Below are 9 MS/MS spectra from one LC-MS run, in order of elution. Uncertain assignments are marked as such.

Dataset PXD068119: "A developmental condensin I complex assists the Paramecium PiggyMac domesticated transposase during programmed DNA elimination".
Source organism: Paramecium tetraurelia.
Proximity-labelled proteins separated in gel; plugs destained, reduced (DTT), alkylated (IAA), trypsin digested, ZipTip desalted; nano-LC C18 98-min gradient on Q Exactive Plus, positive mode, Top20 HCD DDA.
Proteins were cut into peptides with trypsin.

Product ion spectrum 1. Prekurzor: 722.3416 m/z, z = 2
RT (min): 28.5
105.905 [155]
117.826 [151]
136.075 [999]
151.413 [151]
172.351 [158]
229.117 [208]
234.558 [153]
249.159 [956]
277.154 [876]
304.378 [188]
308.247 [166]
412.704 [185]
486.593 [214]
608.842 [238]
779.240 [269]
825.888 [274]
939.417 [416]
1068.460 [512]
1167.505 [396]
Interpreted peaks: imm. Y (136.075) | a2 (249.159) | b2 (277.154) | y8 (1068.460) | y7 (939.417) | y9 (1167.505) | internal VE (229.117)
Peptide: YLVEYSNNE(+57.02)QK
Est. probability: 35%

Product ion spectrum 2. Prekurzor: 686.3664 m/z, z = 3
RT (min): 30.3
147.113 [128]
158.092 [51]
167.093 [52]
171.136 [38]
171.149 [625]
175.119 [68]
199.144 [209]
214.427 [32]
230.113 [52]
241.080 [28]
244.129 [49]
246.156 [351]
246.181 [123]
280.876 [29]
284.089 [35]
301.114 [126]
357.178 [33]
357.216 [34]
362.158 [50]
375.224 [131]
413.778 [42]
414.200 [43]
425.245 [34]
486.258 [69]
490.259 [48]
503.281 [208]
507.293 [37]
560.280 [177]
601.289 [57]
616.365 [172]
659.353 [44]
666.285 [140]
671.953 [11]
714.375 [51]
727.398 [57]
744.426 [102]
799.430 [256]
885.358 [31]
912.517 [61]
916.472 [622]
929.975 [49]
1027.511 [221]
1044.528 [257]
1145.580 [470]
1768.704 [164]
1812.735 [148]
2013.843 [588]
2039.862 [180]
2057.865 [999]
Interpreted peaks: a2 (171.149) | y7 (916.472) | y9 (1145.580) | y8 (1044.528) | b7 (799.430) | y8-NH3 (1027.511) | b2 (199.144) | y4 (503.281) | y5 (616.365) | y3 (375.224) | y1 (147.113) | internal QD(+57.02) (301.114) | y2 (246.181) | y6 (744.426) | y4-NH3 (486.258) | b8 (912.517) | y6-NH3 (727.398) | internal QT (230.113) | internal DK (244.129) | y15++ (929.975) | internal D(+57.02)QI (414.200) | y3-H2O (357.216) | internal QEV (357.178)
Peptide: VVDKQTQLTQD(+57.02)QIQEVK
Est. probability: 90%

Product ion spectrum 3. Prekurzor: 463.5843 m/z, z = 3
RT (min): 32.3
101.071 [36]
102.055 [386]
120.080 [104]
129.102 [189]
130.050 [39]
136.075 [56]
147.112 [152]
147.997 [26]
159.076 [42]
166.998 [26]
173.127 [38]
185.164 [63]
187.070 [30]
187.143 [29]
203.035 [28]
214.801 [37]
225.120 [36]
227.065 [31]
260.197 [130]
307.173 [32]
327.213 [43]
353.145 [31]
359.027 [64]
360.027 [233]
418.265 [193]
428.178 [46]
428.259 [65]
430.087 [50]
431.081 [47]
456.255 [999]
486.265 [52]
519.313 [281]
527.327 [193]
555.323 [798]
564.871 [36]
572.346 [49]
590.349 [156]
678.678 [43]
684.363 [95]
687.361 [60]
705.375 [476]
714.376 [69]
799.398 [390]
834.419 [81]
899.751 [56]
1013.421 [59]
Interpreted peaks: b3 (456.255) | b4 (555.323) | y7 (705.375) | b6 (799.398) | imm. E (102.055) | y5 (519.313) | y4 (418.265) | a4 (527.327) | y1-H2O (129.102) | y6 (590.349) | y1 (147.112) | y2 (260.197) | b5 (684.363) | y8 (834.419) | a3 (428.259) | y7-H2O (687.361) | b2 (327.213) | internal TG (159.076) | internal DA (187.070)
Peptide: (+57.02)-RLEVEDATGTLK
Est. probability: 70%

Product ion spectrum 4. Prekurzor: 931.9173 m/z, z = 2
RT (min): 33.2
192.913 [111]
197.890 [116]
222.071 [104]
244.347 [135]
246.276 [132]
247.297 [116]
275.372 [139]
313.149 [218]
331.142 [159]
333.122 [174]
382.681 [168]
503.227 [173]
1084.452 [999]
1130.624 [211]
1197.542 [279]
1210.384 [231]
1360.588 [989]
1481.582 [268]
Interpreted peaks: y9 (1084.452) | y11 (1360.588) | y10 (1197.542) | b3 (333.122) | b5 (503.227) | internal C(+57.02)AV (331.142)
Peptide: ATC(+57.02)AVYLTQD(+57.02)SC(+57.02)TTSK
Est. probability: 35%

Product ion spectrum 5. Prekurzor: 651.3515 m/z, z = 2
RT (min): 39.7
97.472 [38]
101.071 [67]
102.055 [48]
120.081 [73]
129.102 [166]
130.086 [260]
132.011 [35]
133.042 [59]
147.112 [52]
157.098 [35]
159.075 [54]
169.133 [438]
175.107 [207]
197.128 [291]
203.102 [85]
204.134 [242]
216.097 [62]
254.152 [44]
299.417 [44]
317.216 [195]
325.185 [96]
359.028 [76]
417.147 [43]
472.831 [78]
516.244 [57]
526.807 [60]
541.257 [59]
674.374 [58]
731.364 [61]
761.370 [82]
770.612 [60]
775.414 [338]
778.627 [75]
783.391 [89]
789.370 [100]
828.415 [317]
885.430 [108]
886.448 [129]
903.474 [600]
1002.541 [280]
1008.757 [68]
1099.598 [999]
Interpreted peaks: y9 (1099.598) | y7 (903.474) | internal PV-CO (169.133) | y6 (775.414) | internal PV (197.128) | y8 (1002.541) | y1-NH3 (130.086) | a2 (175.107) | y1-H2O (129.102) | y7-NH3 (886.448) | internal PVQ (325.185) | b2 (203.102) | imm. Q (101.071) | internal PVQTD (541.257) | y5 (674.374) | y1 (147.112)
Peptide: TTPVQTDIE(+57.02)IK
Est. probability: 20%
Runners-up: TTPVQTD(+57.02)IEIK, probability 20%

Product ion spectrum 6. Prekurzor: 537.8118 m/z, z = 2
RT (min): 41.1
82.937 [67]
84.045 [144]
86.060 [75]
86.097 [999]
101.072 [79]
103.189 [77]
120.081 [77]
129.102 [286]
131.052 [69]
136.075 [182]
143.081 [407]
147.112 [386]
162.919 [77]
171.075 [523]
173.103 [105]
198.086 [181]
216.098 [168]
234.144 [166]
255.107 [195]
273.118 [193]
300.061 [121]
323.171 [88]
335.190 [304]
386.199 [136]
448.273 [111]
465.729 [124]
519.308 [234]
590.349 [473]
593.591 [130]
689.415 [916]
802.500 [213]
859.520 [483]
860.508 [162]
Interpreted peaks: imm. L/I (86.097) | y7 (689.415) | y9 (859.520) | y6 (590.349) | internal AA (143.081) | y1 (147.112) | y3 (335.190) | y1-H2O (129.102) | y5 (519.308) | y8 (802.500) | b3-H2O (255.107) | b3 (273.118) | b2-H2O (198.086) | b2 (216.098) | y2 (234.144) | b4 (386.199) | y4 (448.273)
Peptide: (+57.02)-GTGIVAAITSK
Est. probability: 70%

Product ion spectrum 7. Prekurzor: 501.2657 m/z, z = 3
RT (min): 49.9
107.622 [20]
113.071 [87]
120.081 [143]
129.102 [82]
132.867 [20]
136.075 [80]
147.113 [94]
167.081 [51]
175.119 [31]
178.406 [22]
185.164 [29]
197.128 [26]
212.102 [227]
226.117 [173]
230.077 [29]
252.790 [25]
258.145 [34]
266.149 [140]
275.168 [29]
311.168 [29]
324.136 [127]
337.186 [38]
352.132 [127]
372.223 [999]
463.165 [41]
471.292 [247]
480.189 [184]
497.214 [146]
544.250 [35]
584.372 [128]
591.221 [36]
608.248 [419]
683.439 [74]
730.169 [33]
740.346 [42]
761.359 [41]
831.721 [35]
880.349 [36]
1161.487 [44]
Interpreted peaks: y3 (372.223) | b4 (608.248) | y4 (471.292) | internal PN (212.102) | b3 (480.189) | internal QP (226.117) | imm. F (120.081) | y5 (584.372) | a2 (324.136) | b2 (352.132) | y1 (147.113) | y1-H2O (129.102) | y6 (683.439) | b3-NH3 (463.165) | b4-NH3 (591.221) | b4-CH4SO (544.250) | y2-NH3 (258.145) | internal PNV (311.168) | y2 (275.168) | internal VP (197.128)
Peptide: (+57.02)-M(+15.99)FQQPNVLVPQK
Est. probability: 70%

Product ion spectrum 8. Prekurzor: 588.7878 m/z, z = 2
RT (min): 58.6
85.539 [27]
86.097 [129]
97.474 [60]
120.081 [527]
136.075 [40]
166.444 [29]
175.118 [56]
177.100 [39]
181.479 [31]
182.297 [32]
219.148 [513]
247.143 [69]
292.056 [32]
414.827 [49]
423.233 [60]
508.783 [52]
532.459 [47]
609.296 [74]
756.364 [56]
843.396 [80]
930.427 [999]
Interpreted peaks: y8 (930.427) | imm. F (120.081) | a2 (219.148) | y7 (843.396) | y5 (609.296) | b2 (247.143) | y3 (423.233) | y1 (175.118) | y6 (756.364)
Peptide: FVSSFADFTR
Est. probability: 99%

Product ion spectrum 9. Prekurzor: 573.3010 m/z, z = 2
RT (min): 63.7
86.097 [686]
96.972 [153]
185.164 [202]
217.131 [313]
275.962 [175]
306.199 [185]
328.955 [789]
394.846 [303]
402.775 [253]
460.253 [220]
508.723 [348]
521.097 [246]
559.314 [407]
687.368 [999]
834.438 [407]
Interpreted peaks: y5 (687.368) | imm. L/I (86.097) | y6 (834.438) | y4 (559.314) | y3 (460.253)
Peptide: VDPFQVLD(+57.02)R
Est. probability: 70%